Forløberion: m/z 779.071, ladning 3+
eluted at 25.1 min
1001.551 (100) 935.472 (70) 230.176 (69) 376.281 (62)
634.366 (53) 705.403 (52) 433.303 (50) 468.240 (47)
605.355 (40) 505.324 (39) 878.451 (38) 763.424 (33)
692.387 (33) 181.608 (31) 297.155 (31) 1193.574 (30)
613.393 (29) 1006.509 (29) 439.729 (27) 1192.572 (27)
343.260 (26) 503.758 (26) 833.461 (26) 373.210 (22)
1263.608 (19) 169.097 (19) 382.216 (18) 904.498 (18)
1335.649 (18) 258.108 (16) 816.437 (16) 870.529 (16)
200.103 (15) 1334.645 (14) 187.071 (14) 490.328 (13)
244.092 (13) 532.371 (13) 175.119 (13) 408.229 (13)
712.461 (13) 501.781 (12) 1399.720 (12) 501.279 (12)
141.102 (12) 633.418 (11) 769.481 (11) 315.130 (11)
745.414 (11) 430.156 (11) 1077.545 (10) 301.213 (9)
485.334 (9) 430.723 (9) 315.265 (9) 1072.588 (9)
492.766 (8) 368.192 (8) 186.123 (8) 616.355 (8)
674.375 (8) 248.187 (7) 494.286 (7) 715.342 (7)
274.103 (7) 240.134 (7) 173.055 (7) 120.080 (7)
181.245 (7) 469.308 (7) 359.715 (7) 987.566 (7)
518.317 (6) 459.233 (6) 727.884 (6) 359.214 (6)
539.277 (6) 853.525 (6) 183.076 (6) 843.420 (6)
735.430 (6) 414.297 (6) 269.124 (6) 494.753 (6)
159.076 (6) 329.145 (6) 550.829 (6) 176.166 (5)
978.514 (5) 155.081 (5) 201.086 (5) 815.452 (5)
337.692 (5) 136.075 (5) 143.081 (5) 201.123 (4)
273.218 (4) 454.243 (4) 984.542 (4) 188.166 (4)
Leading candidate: (tmt)-IFDSADGAADAAPAQAEEK(tmt)
Confidence: confident
Formula: C95[13C]8H161N23[15N]2O36; Bond coverage: 18 of 18; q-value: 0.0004; Protein match: Dihydrolipoyllysine-residue acetyltransferase component of pyruvate dehydrogenase complex (aceF, P06959); Peptide ends: one end was not made by the enzyme; Stretches of unproven order: none
Annotated peaks: 376.281 (y1); 505.324 (y2); 634.366 (y3); 705.403 (y4); 833.461 (y5); 904.498 (y6); 1001.551 (y7); 501.279 (y7++); 1072.588 (y8); 343.260 (b1); 490.328 (b2); 605.355 (b3); 692.387 (b4); 763.424 (b5); 878.451 (b6); 935.472 (b7); 1006.509 (b8); 1077.545 (b9); 1192.572 (b10); 1263.608 (b11); 1334.645 (b12); 616.355 (y3-H2O); 815.452 (y5-H2O); 816.437 (y5-NH3); 408.229 (y5-H2O++); 492.766 (y7-NH3++); 674.375 (b4-H2O); 745.414 (b5-H2O); 315.265 (a1); 735.430 (a5); 978.514 (a8); 141.102 (int. AP-CO); 143.081 (int. AA); 159.076 (int. SA); 169.097 (int. AP); 173.055 (int. DG); 183.076 (int. AE-H2O); 187.071 (int. AD); 200.103 (int. AQ); 201.086 (int. AE); 240.134 (int. AAP); 244.092 (int. ADG); 258.108 (int. AAD); 274.103 (int. DSA); 297.155 (int. PAQ); 315.130 (int. ADGA); 329.145 (int. QAE); 368.192 (int. APAQ); 120.080 (Imm-F); 501.781 (y7++ isotope); 1193.574 (b10 isotope); 1335.649 (b12 isotope)

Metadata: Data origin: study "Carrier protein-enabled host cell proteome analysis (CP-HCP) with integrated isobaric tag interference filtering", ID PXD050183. Source organism: Escherichia coli. Proteins were cut into peptides with trypsin. Instrument = Orbitrap Fusion; fragmentation = HCD.